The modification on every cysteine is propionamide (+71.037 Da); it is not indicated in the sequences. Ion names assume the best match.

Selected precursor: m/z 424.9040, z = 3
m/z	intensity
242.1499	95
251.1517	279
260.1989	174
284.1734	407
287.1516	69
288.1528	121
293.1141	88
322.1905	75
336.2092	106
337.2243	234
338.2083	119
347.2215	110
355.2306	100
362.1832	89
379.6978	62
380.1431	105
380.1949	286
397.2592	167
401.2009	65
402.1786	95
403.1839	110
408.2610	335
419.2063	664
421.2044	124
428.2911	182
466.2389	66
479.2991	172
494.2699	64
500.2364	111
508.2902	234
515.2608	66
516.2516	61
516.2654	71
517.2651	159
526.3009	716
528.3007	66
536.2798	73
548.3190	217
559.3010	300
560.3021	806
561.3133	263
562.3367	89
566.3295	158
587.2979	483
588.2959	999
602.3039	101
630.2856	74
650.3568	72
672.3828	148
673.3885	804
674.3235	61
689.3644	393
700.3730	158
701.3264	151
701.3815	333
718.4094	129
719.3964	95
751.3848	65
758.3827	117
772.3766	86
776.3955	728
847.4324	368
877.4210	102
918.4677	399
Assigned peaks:
242.1499,b2
284.1734,y2
337.2243,b3-H2O
338.2083,b3-NH3
355.2306,b3
362.1832,internal-ELH-H2O
379.6978,y6-H2O^2
380.1431,internal-SYE
380.1949,internal-ELH
397.2592,y3
408.2610,b4-H2O
479.2991,b5-H2O
508.2902,y4-H2O
526.3009,y4
566.3295,b6-H2O
689.3644,y5
758.3827,y6-H2O
776.3955,y6
847.4324,y7
918.4677,y8
Sequence: QILAASYELHK
Assignment confidence: 99%
Mods: none
Molecular formula: C58H93N15O17
Matched intensity: 38%
From protein: Spectrin beta chain, non-erythrocytic 1 (SPTBN1, Q01082)
Organism: Homo sapiens
Cleavage: one end was not made by the enzyme

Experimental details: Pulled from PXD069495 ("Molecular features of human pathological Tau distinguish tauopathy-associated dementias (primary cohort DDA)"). The sample was sourced from Homo sapiens. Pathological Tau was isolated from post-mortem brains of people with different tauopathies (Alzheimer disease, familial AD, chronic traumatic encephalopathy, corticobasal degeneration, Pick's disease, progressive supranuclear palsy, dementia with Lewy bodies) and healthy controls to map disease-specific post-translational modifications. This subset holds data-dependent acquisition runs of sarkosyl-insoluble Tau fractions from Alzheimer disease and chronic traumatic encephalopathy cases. Experimental condition: material: cerebral cortex; clinical group: Alzheimer disease; extract: sarkosyl-insoluble fraction. The digest was prepared with trypsin. Recorded on timsTOF Pro.